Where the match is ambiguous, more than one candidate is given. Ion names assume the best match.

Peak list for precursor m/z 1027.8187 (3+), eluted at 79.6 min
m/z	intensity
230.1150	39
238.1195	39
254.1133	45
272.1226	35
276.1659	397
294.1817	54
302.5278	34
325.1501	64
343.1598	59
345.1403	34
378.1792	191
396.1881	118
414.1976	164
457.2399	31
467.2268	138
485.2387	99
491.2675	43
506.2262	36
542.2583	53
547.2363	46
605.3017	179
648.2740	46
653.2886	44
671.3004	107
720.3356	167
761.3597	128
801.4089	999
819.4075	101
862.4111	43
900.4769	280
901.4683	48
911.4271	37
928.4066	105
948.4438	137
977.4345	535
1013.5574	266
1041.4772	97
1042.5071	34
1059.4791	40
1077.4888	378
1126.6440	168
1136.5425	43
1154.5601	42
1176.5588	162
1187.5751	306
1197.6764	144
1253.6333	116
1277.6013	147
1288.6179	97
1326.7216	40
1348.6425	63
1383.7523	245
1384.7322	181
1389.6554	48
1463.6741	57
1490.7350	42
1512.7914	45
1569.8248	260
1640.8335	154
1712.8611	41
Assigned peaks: y(3) = 378.18, y(4) = 491.27, y(5) = 605.30, y(6) = 720.34, y(7) = 819.41, y(8) = 948.44, y(9) = 1077.49, y(10) = 1176.56, y(11) = 1277.60, y(12) = 1348.64, y(13) = 1463.67, b(6) = 648.27, b(7) = 761.36, b(8) = 862.41, b(9) = 977.43, b(11) = 1187.58, b(12) = 1288.62, b(13) = 1389.66, b(14) = 1490.74, y(9)-18 = 1059.48, int. TQD = 345.14
Shortlist: {"RSESGMITDPITTTQDATVEEVDNLC(+57.02)AK": "99%"}
Mods: carbamidomethylation on C26
Theoretical neutral mass: 3080.4278 Da
Matched intensity: 37%
Protein match: IMP dehydrogenase (guaB, A0ACD4B9H0)
Neutral mass: 3080.434 Da
Residues the ladder does not order: R1-M6, P10-I11, C26-K28
Further peaks fit a co-eluting peptide: SPSAAAGEGEALLVPVVDDTR (2+, m/z 1027.53): b(3) = 272.12, y(2) = 276.17, b(4) = 343.16, b(5) = 414.20, b(6) = 485.24, b(7) = 542.26, b(8) = 671.30, y(7) = 801.41, y(8) = 900.48, b(11) = 928.41, y(9) = 1013.56, y(10) = 1126.64, y(11) = 1197.68, b(14) = 1253.63, y(12) = 1326.72, y(13) = 1383.75, y(14) = 1512.79

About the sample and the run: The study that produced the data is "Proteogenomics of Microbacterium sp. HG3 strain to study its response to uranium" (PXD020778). Sample: Microbacterium sp. Conditions of this sample: strain: HG3. The enzyme used for digestion was trypsin. Analysis was carried out on Q Exactive HF.